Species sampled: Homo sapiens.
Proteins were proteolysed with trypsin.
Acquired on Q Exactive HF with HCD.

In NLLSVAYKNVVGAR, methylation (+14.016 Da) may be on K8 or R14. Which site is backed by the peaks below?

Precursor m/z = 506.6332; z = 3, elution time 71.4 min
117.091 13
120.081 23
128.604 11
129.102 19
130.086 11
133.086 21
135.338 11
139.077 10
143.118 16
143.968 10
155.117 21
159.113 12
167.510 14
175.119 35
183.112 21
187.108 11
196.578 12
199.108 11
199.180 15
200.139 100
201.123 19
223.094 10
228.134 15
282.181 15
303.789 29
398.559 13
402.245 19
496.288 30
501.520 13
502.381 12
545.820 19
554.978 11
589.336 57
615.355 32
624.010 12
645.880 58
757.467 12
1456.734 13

Looking at y1 at 175.119, y4 at 402.245 and y6 at 615.355, the match is with K8, not with R14. The modification lies on K8, hence NLLSVAYK(me)NVVGAR.

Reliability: 90%
Fragment assignments: 159.11 [int. SV-CO] | 175.12 [y1] | 183.11 [int. LS-H2O] | 187.11 [int. SV] | 200.14 [a2] | 201.12 [int. LS] | 228.13 [b2] | 402.25 [y4] | 496.29 [y9²⁺] | 545.82 [y10²⁺] | 589.34 [y11²⁺] | 615.36 [y6] | 645.88 [y12²⁺] | 757.47 [y7]